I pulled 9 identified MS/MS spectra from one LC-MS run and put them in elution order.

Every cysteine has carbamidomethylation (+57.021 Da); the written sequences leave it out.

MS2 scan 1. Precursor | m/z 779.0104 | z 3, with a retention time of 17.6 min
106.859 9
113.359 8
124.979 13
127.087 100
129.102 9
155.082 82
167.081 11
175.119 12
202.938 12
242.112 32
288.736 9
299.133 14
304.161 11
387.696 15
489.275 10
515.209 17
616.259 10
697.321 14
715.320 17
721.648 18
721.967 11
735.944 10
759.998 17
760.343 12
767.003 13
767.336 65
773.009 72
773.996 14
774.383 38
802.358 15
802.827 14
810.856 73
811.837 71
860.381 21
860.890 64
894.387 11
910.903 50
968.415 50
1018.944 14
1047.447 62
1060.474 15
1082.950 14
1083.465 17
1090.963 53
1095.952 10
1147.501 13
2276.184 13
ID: GPSGTDTVSGQSNSGNN(deam)GNNGKER (confidence 0.95)
Error: +1.1 ppm; Matched intensity: 71%; Cleavages seen: 15 of 23; Protein's organism: Homo sapiens
Peak identities: a2 (127.087); b2 (155.082); y1 (175.119); b3 (242.112); b4 (299.133); y2 (304.161); y7^2+ (387.696); y4 (489.275); b6 (515.209); b7 (616.259); b8-H2O (697.321); b8 (715.320); y23^3+ (759.998); y15^2+ (767.336); precursor-H2O^3+ (773.009); y7 (774.383); b9 (802.358); y16^2+ (810.856); y17^2+ (860.381); y18^2+ (910.903); y19^2+ (968.415); y20^2+ (1018.944); y21^2+ (1047.447); y10 (1060.474); y22^2+ (1090.963); y11 (1147.501)

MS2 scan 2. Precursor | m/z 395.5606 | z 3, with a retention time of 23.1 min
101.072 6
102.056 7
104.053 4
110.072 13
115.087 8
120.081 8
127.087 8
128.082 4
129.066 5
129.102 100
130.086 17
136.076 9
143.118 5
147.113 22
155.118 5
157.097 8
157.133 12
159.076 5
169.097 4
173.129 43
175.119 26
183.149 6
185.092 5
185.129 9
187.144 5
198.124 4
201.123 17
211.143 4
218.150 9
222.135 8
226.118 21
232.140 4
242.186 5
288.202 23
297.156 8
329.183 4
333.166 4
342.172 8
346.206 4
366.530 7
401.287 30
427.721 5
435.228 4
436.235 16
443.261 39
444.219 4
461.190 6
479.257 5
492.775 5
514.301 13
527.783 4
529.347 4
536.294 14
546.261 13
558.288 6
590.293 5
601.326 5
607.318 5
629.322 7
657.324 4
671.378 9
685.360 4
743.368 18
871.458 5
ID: LSLKNDAPQAK (confidence 0.99)
Error: +3.3 ppm; Matched intensity: 53%; Cleavages seen: 10 of 10; Protein's organism: Homo sapiens
Peak identities: imm Q (101.072); y1-H2O (129.102); y1-NH3 (130.086); y1 (147.113); a2 (173.129); b2 (201.123); y2 (218.150); y4^2+ (222.135); internal-APQ (297.156); y3-NH3 (329.183); y3 (346.206); y8-NH3^2+ (427.721); y8^2+ (436.235); y4 (443.261); y9^2+ (492.775); y5 (514.301); y10-NH3^2+ (527.783); y10^2+ (536.294); y6 (629.322); b6 (671.378); y7 (743.368); y8 (871.458)

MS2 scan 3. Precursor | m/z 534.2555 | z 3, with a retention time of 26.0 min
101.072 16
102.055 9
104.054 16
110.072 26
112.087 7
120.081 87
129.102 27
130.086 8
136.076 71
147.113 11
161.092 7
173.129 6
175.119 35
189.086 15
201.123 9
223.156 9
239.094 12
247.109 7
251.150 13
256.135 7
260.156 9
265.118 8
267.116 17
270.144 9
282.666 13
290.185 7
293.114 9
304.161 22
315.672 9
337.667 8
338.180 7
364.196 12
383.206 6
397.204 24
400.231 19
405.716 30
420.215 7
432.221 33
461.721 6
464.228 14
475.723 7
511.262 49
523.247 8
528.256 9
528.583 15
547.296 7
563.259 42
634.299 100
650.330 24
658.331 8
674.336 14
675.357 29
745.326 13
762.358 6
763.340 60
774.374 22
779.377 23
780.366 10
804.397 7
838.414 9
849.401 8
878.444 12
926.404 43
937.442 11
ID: RKDFQYEAMQER (confidence 0.99)
Error: -1.1 ppm; Matched intensity: 57%; Cleavages seen: 9 of 11; Protein's organism: Homo sapiens
Peak identities: imm Q (101.072); imm E (102.055); imm M (104.054); imm R-NH3 (112.087); imm F (120.081); imm Y (136.076); y1 (175.119); internal-YE-CO (265.118); internal-YE (293.114); y2 (304.161); b5^2+ (338.180); b3-NH3 (383.206); b3 (400.231); y3 (432.221); b7-NH3^2+ (475.723); precursor-H2O^3+ (528.256); precursor-NH3^3+ (528.583); b4 (547.296); y4 (563.259); y5 (634.299); b5-NH3 (658.331); b5 (675.357); y6-H2O (745.326); y6 (763.340); b6 (838.414); y7 (926.404)

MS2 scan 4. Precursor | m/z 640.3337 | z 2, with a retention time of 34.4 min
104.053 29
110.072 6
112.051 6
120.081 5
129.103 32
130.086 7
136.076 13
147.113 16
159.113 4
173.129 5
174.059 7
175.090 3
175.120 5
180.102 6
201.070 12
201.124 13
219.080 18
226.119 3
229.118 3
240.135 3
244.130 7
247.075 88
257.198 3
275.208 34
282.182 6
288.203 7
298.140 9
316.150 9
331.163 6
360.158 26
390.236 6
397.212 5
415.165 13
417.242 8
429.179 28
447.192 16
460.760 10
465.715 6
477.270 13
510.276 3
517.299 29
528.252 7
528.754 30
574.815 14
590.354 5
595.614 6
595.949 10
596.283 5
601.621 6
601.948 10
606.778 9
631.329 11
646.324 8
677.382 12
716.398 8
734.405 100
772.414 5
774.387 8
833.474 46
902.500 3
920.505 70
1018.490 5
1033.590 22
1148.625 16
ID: MDLSVGSLSDKK (confidence 0.99)
Error: +3.0 ppm; Matched intensity: 77%; Cleavages seen: 11 of 11; Protein's organism: Homo sapiens
Peak identities: imm M (104.053); y1-H2O (129.103); y1-NH3 (130.086); y1 (147.113); internal-LS-CO (173.129); internal-LS (201.124); a2 (219.080); internal-DL (229.118); internal-DK (244.130); b2 (247.075); y2-H2O (257.198); y2 (275.208); internal-DLS-H2O (298.140); internal-DLS (316.150); internal-SDK (331.163); b3 (360.158); y3 (390.236); y8^2+ (417.242); b4-H2O (429.179); b4 (447.192); y9^2+ (460.760); y4 (477.270); y10^2+ (517.299); b5-H2O (528.252); y11^2+ (574.815); y5 (590.354); precursor-H2O^2+ (631.329); y6 (677.382); y7-H2O (716.398); y7 (734.405); y8 (833.474); y9-H2O (902.500); y9 (920.505); y10 (1033.590); y11 (1148.625)

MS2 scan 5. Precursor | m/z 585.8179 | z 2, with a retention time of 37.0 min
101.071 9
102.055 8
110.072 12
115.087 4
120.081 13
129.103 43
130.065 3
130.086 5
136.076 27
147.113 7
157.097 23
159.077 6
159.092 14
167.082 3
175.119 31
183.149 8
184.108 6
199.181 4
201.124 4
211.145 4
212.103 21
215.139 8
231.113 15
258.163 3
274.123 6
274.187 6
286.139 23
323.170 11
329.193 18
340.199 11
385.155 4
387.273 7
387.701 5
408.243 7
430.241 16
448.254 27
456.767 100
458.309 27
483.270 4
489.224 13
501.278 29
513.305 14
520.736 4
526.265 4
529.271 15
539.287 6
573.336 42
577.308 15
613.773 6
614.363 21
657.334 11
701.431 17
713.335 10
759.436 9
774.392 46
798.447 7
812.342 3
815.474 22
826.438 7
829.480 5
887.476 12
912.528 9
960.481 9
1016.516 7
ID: (pyro)-QFPNKDALVR (confidence 0.99)
Error: +1.7 ppm; Matched intensity: 41%; Cleavages seen: 8 of 9; Protein's organism: Homo sapiens
Peak identities: imm Q (101.071); imm F (120.081); y1 (175.119); a2 (231.113); y2 (274.187); internal-PNK (340.199); y3 (387.273); y7^2+ (408.243); y8-NH3^2+ (448.254); y8^2+ (456.767); y4 (458.309); internal-PNKDA (526.265); y5 (573.336); precursor-NH3^2+ (577.308); y6 (701.431); y7-NH3 (798.447); y7 (815.474); y8 (912.528)

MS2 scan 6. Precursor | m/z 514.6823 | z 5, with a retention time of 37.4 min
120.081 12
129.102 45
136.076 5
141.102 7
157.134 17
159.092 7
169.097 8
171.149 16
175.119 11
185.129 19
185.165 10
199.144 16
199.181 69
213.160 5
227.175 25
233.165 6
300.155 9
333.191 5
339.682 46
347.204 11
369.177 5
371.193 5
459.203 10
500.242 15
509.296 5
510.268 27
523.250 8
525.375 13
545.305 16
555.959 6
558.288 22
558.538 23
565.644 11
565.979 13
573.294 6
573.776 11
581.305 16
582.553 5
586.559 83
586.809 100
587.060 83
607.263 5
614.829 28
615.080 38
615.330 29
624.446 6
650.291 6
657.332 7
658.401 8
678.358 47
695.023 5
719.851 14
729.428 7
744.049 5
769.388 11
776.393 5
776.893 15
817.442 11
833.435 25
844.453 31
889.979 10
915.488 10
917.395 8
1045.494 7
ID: LLIFWSDRRNPHEVKPAYATR (confidence 0.90)
Error: +1.5 ppm; Matched intensity: 26%; Cleavages seen: 9 of 20; Protein's organism: Homo sapiens
Peak identities: imm F (120.081); imm Y (136.076); imm W (159.092); y1 (175.119); a2 (199.181); b2 (227.175); y6^2+ (339.682); y3 (347.204); y4 (510.268); y14^3+ (565.644); y14^3+ M+1 (565.979); y5 (581.305); y6 (678.358); y17^3+ (695.023); y18^3+ (744.049)

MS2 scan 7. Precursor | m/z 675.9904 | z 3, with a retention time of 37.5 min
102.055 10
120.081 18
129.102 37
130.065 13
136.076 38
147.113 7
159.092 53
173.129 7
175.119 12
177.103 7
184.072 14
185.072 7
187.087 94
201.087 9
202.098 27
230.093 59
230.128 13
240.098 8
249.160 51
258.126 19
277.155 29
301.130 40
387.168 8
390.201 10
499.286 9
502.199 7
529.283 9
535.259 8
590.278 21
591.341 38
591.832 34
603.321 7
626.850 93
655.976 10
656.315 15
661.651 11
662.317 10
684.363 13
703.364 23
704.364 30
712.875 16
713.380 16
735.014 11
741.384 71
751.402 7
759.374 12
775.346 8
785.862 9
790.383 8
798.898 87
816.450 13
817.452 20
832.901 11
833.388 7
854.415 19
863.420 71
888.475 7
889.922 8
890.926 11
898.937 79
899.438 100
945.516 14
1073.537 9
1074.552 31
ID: (carb)-WAEDGGDAPSPSKRPWAR (confidence 0.99)
Error: +2.0 ppm; Matched intensity: 55%; Cleavages seen: 10 of 17; Protein's organism: Homo sapiens
Peak identities: imm E (102.055); imm W (159.092); y1 (175.119); internal-AE (201.087); a1 (202.098); b1 (230.093); internal-WA-CO (230.128); internal-WA (258.126); b2 (301.130); y8^2+ (499.286); y4 (529.283); y11^2+ (626.850); y12^2+ (684.363); y13-NH3^2+ (704.364); y13^2+ (712.875); y13^2+ M+1 (713.380); y14^2+ (741.384); y15-NH3^2+ (790.383); y15^2+ (798.898); y16-H2O^2+ (854.415); y16^2+ (863.420); y17^2+ (898.937); y17^2+ M+1 (899.438)

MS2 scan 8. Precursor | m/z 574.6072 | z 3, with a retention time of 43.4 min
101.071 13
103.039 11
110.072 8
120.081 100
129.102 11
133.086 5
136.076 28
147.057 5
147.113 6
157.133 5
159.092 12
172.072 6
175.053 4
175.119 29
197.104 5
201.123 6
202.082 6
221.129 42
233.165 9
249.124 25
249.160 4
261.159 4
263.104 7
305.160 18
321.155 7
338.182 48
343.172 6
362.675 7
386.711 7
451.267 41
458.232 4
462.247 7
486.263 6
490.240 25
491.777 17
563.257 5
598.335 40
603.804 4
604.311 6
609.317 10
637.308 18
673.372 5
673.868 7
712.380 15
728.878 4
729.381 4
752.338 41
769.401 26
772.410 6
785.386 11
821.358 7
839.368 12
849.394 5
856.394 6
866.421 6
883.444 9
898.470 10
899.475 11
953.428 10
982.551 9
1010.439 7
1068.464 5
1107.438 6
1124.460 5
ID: GREFFDSNGNFLYR (confidence 0.99)
Error: +2.3 ppm; Matched intensity: 61%; Cleavages seen: 11 of 13; Protein's organism: Homo sapiens
Peak identities: imm F (120.081); imm Y (136.076); internal-NG (172.072); y1 (175.119); b2-NH3 (197.104); internal-SN (202.082); internal-FL-CO (233.165); internal-FL (261.159); internal-FD (263.104); y2-NH3 (321.155); y2 (338.182); b3 (343.172); y3 (451.267); a4 (462.247); b4 (490.240); y4 (598.335); a5 (609.317); b5 (637.308); y5 (712.380); b6 (752.338); y6 (769.401); b7-H2O (821.358); b7 (839.368); y7-NH3 (866.421); y7 (883.444); b9 (1010.439)

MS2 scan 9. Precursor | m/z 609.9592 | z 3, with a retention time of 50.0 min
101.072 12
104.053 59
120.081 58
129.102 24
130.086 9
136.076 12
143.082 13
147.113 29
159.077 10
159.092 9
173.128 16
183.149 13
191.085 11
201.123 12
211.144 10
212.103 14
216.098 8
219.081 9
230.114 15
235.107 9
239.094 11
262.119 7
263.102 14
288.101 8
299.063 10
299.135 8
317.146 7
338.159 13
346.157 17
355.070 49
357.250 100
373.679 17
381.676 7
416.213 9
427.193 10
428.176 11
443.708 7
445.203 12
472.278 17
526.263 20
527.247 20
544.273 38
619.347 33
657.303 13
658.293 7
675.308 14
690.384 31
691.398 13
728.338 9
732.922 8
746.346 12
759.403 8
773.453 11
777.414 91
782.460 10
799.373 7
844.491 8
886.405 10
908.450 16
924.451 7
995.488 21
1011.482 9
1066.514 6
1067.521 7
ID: QSTQVMAASM(ox)SAFDPLK (confidence 0.99)
Error: +0.8 ppm; Matched intensity: 72%; Cleavages seen: 14 of 16; Protein's organism: Homo sapiens
Peak identities: a1 (101.072); imm M (104.053); imm F (120.081); y1-H2O (129.102); y1-NH3 (130.086); internal-AA (143.082); y1 (147.113); internal-AS (159.077); internal-PL-CO (183.149); internal-PL (211.144); internal-TQ-H2O (212.103); b2 (216.098); internal-TQ (230.114); internal-FD-CO (235.107); internal-FD (263.102); b3-H2O (299.135); b3 (317.146); y3 (357.250); internal-STQV (416.213); b4-H2O (427.193); b4-NH3 (428.176); b4 (445.203); y4 (472.278); b5-H2O (526.263); b5-NH3 (527.247); b5 (544.273); y5 (619.347); b6-H2O (657.303); b6-NH3 (658.293); b6 (675.308); y6 (690.384); b7-H2O (728.338); b7 (746.346); y7-H2O (759.403); y7 (777.414); b8-H2O (799.373); b9-H2O (886.405); y8 (924.451); y9 (1011.482)

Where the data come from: Sampled organism(s): Homo sapiens. Sample details: strain: HEK293T; medium: DMEM with 10% fetal calf serum and 2 mM glutamine; method: Q Exactive, HCD, label-free. Protein digestion was performed with trypsin. Acquired with HCD fragmentation.